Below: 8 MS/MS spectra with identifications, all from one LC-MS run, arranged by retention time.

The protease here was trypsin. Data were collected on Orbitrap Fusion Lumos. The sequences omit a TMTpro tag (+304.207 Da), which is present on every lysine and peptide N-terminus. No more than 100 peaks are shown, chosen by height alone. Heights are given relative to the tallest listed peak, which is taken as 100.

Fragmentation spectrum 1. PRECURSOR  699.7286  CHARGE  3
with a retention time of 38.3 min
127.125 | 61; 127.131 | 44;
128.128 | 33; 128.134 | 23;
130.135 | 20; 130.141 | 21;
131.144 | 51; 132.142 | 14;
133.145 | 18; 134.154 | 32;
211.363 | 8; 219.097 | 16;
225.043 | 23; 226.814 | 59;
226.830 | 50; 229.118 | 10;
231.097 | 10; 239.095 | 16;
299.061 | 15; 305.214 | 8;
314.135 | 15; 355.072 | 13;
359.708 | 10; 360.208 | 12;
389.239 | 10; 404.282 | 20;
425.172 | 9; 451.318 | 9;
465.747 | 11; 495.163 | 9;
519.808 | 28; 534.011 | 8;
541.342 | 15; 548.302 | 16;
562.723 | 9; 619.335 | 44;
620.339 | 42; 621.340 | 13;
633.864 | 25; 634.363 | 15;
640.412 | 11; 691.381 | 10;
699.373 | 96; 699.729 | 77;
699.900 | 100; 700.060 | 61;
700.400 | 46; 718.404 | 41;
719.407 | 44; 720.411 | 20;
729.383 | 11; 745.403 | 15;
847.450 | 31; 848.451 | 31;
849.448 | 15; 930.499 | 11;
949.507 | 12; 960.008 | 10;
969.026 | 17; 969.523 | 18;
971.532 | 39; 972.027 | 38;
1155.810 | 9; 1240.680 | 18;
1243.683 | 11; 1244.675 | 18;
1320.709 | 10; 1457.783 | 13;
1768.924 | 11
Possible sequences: {"VHVHVEEGSPKDR": "90%"}
Calculated monoisotopic mass: 2096.1624 Da | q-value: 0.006 | Precursor neutral mass: 2096.164 Da | Order taken from the database: V5-R13
Peak annotations:
mz,ion
127.13,reporter ion
127.13,reporter ion
128.13,reporter ion
128.13,reporter ion
130.14,reporter ion
130.14,reporter ion
131.14,reporter ion
132.14,reporter ion
133.15,reporter ion
134.15,reporter ion
305.21,intact tag
389.24,b4^2
404.28,b1
541.34,b2
640.41,b3
699.73,prec^3
700.06,prec^3+i
700.40,prec^3+2i
729.38,y10^2
847.45,y12^2
1320.71,y9
1457.78,y10

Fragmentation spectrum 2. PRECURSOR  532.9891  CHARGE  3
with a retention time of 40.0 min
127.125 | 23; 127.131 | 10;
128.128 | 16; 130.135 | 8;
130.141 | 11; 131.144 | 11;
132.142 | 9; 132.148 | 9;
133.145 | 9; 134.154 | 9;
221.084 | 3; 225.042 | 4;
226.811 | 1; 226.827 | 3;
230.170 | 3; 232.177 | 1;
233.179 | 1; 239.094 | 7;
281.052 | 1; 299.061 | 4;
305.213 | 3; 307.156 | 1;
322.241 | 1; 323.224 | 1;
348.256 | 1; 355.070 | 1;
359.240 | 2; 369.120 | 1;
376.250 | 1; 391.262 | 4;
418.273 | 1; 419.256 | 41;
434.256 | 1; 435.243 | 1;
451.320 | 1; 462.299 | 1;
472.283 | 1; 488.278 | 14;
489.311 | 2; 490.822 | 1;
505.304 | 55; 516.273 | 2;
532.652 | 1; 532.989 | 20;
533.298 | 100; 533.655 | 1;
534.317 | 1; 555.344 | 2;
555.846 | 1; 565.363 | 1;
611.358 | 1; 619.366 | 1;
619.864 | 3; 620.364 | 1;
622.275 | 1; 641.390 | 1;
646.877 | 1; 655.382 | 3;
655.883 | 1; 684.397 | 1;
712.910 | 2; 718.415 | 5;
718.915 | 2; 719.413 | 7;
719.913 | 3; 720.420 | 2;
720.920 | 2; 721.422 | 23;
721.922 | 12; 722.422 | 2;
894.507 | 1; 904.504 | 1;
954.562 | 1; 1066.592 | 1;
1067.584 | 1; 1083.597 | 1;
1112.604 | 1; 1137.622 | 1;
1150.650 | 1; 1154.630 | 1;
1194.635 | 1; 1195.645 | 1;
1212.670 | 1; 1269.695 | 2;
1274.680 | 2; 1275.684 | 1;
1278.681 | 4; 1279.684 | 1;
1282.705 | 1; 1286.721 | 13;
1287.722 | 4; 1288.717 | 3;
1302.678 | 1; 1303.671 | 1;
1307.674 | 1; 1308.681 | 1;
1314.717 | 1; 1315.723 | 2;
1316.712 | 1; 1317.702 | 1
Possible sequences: {"AATKEEAIR": "90%"}
Calculated monoisotopic mass: 1595.9492 Da | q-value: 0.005 | Precursor neutral mass: 1595.945 Da | Order taken from the database: A2-K4, I8-R9
Peak annotations:
mz,ion
127.13,reporter ion
127.13,reporter ion
128.13,reporter ion
130.14,reporter ion
130.14,reporter ion
131.14,reporter ion
132.14,reporter ion
132.15,reporter ion
133.15,reporter ion
134.15,reporter ion
305.21,intact tag
348.26,a1
359.24,y3
376.25,b1
488.28,y4
490.82,b4^2
532.99,prec^3
555.34,b5^2
555.85,b5^2+i
611.36,y8^2
619.86,b6^2
620.36,b6^2+i
655.38,b7^2
655.88,b7^2+i

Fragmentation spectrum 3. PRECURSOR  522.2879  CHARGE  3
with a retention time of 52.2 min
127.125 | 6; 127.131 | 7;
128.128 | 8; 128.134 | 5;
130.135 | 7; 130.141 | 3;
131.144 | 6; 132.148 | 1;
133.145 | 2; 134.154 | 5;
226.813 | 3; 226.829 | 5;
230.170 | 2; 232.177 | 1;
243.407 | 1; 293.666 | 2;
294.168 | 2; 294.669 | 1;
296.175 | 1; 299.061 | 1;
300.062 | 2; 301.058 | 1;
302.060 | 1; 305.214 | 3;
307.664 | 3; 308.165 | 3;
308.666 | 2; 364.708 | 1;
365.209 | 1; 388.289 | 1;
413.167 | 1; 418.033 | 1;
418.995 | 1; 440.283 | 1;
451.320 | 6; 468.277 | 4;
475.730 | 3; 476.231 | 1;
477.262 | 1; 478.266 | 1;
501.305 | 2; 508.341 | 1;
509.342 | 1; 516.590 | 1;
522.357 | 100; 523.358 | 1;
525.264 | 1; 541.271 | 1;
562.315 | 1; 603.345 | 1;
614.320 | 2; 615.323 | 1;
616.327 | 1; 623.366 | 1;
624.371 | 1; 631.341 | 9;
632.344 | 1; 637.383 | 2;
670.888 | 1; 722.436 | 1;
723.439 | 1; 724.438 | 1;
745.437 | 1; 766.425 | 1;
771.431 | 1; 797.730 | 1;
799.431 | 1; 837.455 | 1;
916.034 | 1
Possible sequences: {"YYPAEDAK": "99%"}
Calculated monoisotopic mass: 1563.8430 Da | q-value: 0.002 | Precursor neutral mass: 1563.842 Da | Order taken from the database: D6-A7
Peak annotations:
mz,ion
127.13,reporter ion
127.13,reporter ion
128.13,reporter ion
128.13,reporter ion
130.14,reporter ion
130.14,reporter ion
131.14,reporter ion
132.15,reporter ion
133.15,reporter ion
134.15,reporter ion
305.21,intact tag
413.17,int PAED
440.28,a1
451.32,y1
468.28,b1
603.35,a2
631.34,b2
632.34,b2+i
637.38,y3
766.43,y4
771.43,a4
799.43,b4
837.46,y5

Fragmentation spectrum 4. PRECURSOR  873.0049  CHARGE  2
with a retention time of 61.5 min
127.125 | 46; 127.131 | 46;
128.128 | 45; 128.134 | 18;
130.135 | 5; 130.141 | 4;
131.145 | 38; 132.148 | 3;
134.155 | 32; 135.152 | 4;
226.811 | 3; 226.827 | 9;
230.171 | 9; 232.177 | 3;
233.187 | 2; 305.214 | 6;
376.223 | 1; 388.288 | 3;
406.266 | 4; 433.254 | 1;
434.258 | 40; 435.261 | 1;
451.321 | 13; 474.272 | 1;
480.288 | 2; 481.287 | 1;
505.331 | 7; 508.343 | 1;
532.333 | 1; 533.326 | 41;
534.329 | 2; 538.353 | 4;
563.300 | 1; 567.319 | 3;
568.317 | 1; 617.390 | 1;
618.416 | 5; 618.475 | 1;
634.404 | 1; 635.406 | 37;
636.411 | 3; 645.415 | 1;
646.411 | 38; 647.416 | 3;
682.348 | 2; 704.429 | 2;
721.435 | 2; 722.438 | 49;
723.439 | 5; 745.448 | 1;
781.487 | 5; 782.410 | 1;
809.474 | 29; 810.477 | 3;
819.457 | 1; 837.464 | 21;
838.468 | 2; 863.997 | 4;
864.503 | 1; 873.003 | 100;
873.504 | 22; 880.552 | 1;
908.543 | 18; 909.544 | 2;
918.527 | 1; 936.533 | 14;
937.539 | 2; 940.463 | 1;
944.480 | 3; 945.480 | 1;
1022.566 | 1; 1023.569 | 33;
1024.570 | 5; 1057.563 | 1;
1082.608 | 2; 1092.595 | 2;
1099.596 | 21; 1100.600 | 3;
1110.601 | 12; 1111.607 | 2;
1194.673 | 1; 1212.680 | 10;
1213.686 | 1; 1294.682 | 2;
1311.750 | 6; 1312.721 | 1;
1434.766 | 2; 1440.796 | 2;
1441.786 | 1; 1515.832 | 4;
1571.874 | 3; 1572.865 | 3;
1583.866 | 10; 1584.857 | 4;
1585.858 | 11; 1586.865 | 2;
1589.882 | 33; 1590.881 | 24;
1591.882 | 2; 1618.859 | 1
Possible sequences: {"EVIYVDSPSK": "99%"}
Calculated monoisotopic mass: 1743.9904 Da | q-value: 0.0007 | Precursor neutral mass: 1743.995 Da | Order taken from the database: none
Peak annotations:
mz,ion
127.13,reporter ion
127.13,reporter ion
128.13,reporter ion
128.13,reporter ion
130.14,reporter ion
130.14,reporter ion
131.15,reporter ion
132.15,reporter ion
134.16,reporter ion
135.15,reporter ion
305.21,intact tag
376.22,int VIY
406.27,a1
434.26,b1
435.26,b1+i
451.32,y1
505.33,a2
533.33,b2
534.33,b2+i
538.35,y2
617.39,y3-H2O
618.42,a3
635.41,y3
636.41,y3+i
646.41,b3
647.42,b3+i
704.43,y4-H2O
722.44,y4
723.44,y4+i
809.47,b4
810.48,b4+i
819.46,y5-H2O
837.46,y5
838.47,y5+i
864.00,prec-H2O^2
864.50,prec-H2O^2+i
873.00,prec^2
873.50,prec^2+i
880.55,a5
908.54,b5
909.54,b5+i
918.53,y6-H2O
936.53,y6
937.54,y6+i
1023.57,b6
1024.57,b6+i
1082.61,a7
1092.60,b7-H2O
1099.60,y7
1100.60,y7+i
1110.60,b7
1111.61,b7+i
1194.67,y8-H2O
1212.68,y8
1213.69,y8+i
1294.68,b9
1311.75,y9

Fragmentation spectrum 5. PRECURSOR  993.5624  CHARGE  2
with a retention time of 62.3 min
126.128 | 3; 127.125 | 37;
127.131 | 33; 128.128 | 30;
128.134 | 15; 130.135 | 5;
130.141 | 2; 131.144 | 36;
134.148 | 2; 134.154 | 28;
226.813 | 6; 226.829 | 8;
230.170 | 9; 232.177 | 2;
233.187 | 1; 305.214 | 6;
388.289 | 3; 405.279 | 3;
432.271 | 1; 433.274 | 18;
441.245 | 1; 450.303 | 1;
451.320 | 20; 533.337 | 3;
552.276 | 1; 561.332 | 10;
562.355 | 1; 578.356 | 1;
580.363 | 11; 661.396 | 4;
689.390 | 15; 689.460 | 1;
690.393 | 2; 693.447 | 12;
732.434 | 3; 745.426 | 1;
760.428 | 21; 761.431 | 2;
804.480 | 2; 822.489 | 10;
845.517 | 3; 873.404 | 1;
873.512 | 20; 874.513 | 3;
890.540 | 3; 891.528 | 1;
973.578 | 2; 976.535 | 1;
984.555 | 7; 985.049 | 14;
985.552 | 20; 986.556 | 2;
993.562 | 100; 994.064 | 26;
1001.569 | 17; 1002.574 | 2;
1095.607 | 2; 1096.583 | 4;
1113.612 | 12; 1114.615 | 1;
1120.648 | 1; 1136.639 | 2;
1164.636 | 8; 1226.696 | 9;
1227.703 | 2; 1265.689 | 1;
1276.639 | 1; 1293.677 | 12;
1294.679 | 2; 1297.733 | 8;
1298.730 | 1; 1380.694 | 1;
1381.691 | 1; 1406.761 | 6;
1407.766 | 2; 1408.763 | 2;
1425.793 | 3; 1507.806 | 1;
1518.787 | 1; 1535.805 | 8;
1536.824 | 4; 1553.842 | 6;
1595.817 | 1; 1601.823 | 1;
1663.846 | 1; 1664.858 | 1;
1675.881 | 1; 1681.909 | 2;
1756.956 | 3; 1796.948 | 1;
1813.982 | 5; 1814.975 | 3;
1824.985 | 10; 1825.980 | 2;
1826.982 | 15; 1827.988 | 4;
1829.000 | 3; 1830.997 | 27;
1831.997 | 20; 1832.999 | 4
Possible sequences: {"QQQALQYELEK": "99%"}
Calculated monoisotopic mass: 1985.1079 Da | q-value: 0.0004 | Precursor neutral mass: 1985.110 Da | Order taken from the database: none
Peak annotations:
mz,ion
126.13,reporter ion
127.13,reporter ion
127.13,reporter ion
128.13,reporter ion
128.13,reporter ion
130.14,reporter ion
130.14,reporter ion
131.14,reporter ion
134.15,reporter ion
134.15,reporter ion
305.21,intact tag
405.28,a1
433.27,b1
441.25,int QQAL
451.32,y1
533.34,a2
561.33,b2
562.36,y2-H2O
580.36,y2
661.40,a3
689.39,b3
690.39,b3+i
693.45,y3
732.43,a4
760.43,b4
761.43,b4+i
804.48,y4-H2O
822.49,y4
845.52,a5
873.51,b5
874.51,b5+i
973.58,a6
984.56,prec-H2O^2
985.05,prec-NH3^2
985.55,y5
986.56,y5+i
993.56,prec^2
994.06,prec^2+i
1001.57,b6
1002.57,b6+i
1095.61,y6-H2O
1096.58,y6-NH3
1113.61,y6
1114.62,y6+i
1136.64,a7
1164.64,b7
1226.70,y7
1227.70,y7+i
1265.69,a8
1276.64,b8-NH3
1293.68,b8
1294.68,b8+i
1297.73,y8
1298.73,y8+i
1406.76,b9
1407.77,b9+i
1408.76,y9-NH3
1425.79,y9
1507.81,a10
1518.79,b10-NH3
1535.81,b10
1553.84,y10

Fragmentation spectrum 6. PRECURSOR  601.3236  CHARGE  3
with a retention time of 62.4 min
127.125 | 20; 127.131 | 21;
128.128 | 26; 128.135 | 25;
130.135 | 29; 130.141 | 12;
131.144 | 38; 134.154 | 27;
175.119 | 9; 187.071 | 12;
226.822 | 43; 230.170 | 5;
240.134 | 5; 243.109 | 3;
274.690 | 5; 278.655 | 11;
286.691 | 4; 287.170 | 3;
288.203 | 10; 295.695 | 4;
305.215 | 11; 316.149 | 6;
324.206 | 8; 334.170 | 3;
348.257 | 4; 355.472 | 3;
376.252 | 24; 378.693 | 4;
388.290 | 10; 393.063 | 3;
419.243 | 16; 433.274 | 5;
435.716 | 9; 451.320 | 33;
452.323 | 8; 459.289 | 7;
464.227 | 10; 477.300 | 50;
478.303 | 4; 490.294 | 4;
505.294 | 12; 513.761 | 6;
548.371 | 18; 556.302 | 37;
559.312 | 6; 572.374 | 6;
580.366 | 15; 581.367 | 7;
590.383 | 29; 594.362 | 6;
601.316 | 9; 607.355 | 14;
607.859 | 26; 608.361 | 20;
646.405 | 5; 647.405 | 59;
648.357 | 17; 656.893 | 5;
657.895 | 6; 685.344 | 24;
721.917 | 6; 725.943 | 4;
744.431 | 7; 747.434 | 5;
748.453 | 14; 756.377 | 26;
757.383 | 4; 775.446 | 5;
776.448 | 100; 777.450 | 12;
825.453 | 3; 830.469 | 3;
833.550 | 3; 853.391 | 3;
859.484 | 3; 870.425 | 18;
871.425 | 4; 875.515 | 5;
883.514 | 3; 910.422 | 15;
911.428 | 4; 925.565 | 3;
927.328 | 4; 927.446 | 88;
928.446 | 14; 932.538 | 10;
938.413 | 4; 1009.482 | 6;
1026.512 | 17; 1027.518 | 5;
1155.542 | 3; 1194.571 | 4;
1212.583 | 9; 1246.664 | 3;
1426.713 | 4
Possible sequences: {"ATLGEVGNAEHMLR": "99%"}
Calculated monoisotopic mass: 1800.9477 Da | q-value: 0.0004 | Precursor neutral mass: 1800.949 Da | Order taken from the database: none
Peak annotations:
mz,ion
127.13,reporter ion
127.13,reporter ion
128.13,reporter ion
128.14,reporter ion
130.14,reporter ion
130.14,reporter ion
131.14,reporter ion
134.15,reporter ion
175.12,y1
187.07,int GE
243.11,int GNA
278.66,y4^2
288.20,y2
305.22,intact tag
334.17,y5-H2O^2
348.26,a1
376.25,b1
378.69,y6^2
419.24,y3
435.72,y7^2
459.29,b2-H2O
464.23,y8^2
477.30,b2
478.30,b2+i
513.76,y9^2
556.30,y4
572.37,b3-H2O
590.38,b3
647.41,b4
685.34,y5
748.45,a5
756.38,y6
757.38,y6+i
776.45,b5
777.45,b5+i
853.39,y7-NH3
870.43,y7
871.43,y7+i
875.52,b6
910.42,y8-NH3
911.43,y8-NH3+i
927.45,y8
928.45,y8+i
932.54,b7
1009.48,y9-NH3
1026.51,y9
1027.52,y9+i
1194.57,y11-H2O
1212.58,y11
1246.66,b10
1426.71,y13

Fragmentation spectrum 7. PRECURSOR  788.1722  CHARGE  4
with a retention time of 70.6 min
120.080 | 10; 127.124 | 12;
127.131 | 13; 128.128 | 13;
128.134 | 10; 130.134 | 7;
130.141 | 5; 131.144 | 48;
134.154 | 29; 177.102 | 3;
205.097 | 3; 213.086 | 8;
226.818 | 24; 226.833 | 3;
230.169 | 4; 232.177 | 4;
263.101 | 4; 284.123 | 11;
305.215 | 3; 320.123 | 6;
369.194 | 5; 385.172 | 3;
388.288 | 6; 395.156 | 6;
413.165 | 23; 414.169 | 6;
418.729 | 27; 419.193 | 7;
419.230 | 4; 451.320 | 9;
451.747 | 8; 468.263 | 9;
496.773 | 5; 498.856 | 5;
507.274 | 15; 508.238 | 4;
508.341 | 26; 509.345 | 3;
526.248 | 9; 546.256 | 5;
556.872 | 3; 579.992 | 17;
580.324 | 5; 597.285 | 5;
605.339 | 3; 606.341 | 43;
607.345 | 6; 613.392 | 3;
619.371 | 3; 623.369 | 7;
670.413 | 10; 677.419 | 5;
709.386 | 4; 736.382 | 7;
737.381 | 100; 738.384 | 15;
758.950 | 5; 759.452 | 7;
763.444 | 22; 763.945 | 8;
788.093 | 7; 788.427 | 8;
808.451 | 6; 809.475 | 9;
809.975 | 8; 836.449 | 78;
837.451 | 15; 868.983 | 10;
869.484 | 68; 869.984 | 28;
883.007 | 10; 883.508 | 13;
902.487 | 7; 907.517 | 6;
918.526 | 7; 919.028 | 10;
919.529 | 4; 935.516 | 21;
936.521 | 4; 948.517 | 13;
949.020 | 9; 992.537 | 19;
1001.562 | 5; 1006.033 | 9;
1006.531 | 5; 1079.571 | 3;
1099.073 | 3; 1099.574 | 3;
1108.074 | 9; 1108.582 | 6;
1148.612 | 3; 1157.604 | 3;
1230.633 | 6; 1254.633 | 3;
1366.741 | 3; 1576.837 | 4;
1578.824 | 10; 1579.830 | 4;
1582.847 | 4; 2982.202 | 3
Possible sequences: {"SDVMVVGFDGTPDGEKAVNDGK": "99%"}
Calculated monoisotopic mass: 3148.6532 Da | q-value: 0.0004 | Precursor neutral mass: 3148.660 Da | Order taken from the database: S1-D2, G10-T11, P12-D13, G14-E15, V18-N19
Peak annotations:
mz,ion
120.08,immonium F
127.12,reporter ion
127.13,reporter ion
128.13,reporter ion
128.13,reporter ion
130.13,reporter ion
130.14,reporter ion
131.14,reporter ion
134.15,reporter ion
177.10,int GF-CO
205.10,int GF
213.09,int PD
263.10,int FD
305.22,intact tag
320.12,int GFD
419.19,int VGFD
451.32,y1
507.27,b2
508.34,y2
509.35,y2+i
579.99,y11^3
580.32,y11^3+i
606.34,b3
607.35,b3+i
619.37,int GEK
623.37,y3
670.41,y7^2
709.39,a4
737.38,b4
738.38,b4+i
763.44,y9^2
763.95,y9^2+i
808.45,a5
836.45,b5
837.45,b5+i
869.48,y11^2
869.98,y11^2+i
902.49,int PDGEKA
907.52,y6
935.52,b6
936.52,b6+i
948.52,y13^2
949.02,y13^2+i
992.54,b7
1006.03,y14^2
1006.53,y14^2+i
1079.57,y15^2
1099.07,y16-H2O^2
1099.57,y16-H2O^2+i
1108.07,y16^2
1108.58,y16^2+i
1157.60,b17^2
1254.63,b9

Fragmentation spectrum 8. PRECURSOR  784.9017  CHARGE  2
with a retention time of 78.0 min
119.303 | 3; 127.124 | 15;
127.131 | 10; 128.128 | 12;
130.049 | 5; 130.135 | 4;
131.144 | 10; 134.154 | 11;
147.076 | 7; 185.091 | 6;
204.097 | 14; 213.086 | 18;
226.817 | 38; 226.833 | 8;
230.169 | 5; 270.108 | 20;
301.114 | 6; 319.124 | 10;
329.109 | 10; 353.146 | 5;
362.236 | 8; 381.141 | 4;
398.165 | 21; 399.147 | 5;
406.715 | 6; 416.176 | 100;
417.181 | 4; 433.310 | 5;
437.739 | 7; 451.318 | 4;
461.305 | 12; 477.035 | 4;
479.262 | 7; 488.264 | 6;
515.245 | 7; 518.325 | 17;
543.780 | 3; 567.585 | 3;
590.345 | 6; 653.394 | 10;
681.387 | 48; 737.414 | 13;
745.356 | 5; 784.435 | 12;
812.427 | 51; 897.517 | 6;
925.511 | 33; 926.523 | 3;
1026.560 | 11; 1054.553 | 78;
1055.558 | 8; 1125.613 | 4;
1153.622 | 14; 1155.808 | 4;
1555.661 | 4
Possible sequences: {"GVGYMLEVPDGQ": "99%"}
Calculated monoisotopic mass: 1567.7877 Da | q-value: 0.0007 | Precursor neutral mass: 1567.789 Da | Order taken from the database: none
Peak annotations:
mz,ion
127.12,reporter ion
127.13,reporter ion
128.13,reporter ion
130.14,reporter ion
131.14,reporter ion
134.15,reporter ion
147.08,y1
185.09,int PD-CO
204.10,y2
213.09,int PD
270.11,int PDG
301.11,y3-H2O
319.12,y3
362.24,b1
398.17,y4-H2O
399.15,y4-NH3
416.18,y4
417.18,y4+i
433.31,a2
461.31,b2
515.25,y5
518.33,b3
653.39,a4
681.39,b4
784.44,a5
812.43,b5
897.52,a6
925.51,b6
926.52,b6+i
1026.56,a7
1054.55,b7
1055.56,b7+i
1153.62,b8